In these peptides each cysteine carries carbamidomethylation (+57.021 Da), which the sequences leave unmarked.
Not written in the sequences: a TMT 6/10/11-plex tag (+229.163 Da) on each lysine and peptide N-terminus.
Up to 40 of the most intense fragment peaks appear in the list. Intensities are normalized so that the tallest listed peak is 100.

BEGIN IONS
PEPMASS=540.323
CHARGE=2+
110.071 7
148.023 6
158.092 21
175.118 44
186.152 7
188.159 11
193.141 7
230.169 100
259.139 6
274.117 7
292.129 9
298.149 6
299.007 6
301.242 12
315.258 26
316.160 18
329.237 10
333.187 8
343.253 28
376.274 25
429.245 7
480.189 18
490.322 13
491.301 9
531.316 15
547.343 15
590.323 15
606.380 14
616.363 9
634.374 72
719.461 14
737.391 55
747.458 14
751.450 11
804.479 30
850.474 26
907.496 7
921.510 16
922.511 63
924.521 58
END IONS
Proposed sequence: LFGSIGTR
Estimated confidence: very strong
Lower-ranked matches: none
Modifications: only the fixed ones
Calculated monoisotopic mass: 1078.6338 Da
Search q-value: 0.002
Measured neutral mass: 1078.631 Da
Peak identities:
m/z 158.09: y1-NH3
m/z 175.12: y1
m/z 230.17: whole tag
m/z 259.14: y2-NH3
m/z 274.12: int. FGS-H2O
m/z 292.13: int. FGS
m/z 315.26: a1
m/z 316.16: y3-NH3
m/z 333.19: y3
m/z 343.25: b1
m/z 429.25: y4-NH3
m/z 490.32: b2
m/z 531.32: precursor-H2O++
m/z 547.34: b3
m/z 590.32: y6
m/z 606.38: a4
m/z 616.36: b4-H2O
m/z 634.37: b4
m/z 719.46: a5
m/z 737.39: y7
m/z 747.46: b5
m/z 804.48: b6

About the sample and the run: Cleavage enzyme: trypsin. Measurements were performed with Orbitrap Fusion Lumos as the instrument.